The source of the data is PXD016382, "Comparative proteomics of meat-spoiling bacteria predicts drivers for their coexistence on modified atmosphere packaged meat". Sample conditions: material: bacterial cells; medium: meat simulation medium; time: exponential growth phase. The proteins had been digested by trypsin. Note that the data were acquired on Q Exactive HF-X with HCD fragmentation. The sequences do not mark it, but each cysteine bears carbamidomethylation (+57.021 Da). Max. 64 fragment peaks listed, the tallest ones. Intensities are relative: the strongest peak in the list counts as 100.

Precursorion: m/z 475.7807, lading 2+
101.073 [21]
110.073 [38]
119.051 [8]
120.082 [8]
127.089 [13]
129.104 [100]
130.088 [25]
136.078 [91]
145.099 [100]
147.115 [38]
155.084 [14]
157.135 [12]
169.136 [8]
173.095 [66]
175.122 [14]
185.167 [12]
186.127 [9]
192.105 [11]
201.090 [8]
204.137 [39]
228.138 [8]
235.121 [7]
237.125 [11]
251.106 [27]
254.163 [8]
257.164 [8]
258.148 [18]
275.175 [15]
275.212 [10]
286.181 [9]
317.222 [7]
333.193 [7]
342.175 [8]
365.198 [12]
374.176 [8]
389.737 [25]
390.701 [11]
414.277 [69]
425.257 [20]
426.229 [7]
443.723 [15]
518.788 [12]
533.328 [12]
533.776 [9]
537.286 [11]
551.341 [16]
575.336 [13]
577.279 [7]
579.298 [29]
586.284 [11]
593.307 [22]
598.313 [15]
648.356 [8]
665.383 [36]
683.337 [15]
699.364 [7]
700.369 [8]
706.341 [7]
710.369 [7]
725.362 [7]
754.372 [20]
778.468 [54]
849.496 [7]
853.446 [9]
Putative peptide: TAINHPLGK - secure, 99%
Modifications: none
Calculated monoisotopic mass: 949.5345 Da
Precursor error: +13.0 ppm
Explained intensity: 56%
Cleavages seen: 8 of 8
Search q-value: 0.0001
Precursor neutral mass: 949.547 Da
What each peak is: 110.073 -> H immonium, 129.104 -> y1-H2O, 130.088 -> y1-NH3, 145.099 -> a2, 147.115 -> y1, 155.084 -> b2-H2O, 173.095 -> b2, 186.127 -> y2-H2O, 204.137 -> y2, 228.138 -> internal IN, 235.121 -> internal HP, 286.181 -> b3, 317.222 -> y3, 333.193 -> y6(2+), 365.198 -> internal INH, 389.737 -> y7(2+), 414.277 -> y4, 425.257 -> y8(2+), 537.286 -> b5, 551.341 -> y5, 648.356 -> y6-NH3, 665.383 -> y6, 778.468 -> y7